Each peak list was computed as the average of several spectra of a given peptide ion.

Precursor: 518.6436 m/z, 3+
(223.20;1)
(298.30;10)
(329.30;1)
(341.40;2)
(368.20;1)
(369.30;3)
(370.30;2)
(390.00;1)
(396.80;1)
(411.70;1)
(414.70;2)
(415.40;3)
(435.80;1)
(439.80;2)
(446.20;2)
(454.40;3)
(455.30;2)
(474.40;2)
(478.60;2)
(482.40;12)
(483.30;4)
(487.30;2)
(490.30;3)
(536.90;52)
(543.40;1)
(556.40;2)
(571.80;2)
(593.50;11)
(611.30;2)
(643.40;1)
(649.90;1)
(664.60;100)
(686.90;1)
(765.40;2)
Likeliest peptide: LLAALPFKPTGAQAR [probable]
Theoretical neutral mass: 1552.9089 Da; Matched intensity: 81%; Backbone bonds with an ion: 4 of 14; From protein: ATP-dependent DNA helicase RecG (recG, P24230); Location: 261-275; Protein's organism: Escherichia coli; Order taken from the database: P6-R15
Annotated peaks:
536.90  y10 2+
593.50  y11 2+
664.60  y13 2+
298.30  b3
369.30  b4
482.40  b5
454.40  a5
483.30  b5 M+1

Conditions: The sample was sourced from Escherichia coli. Fragmented using CID. Fragment masses are of low resolution, good to about 0.5 m/z.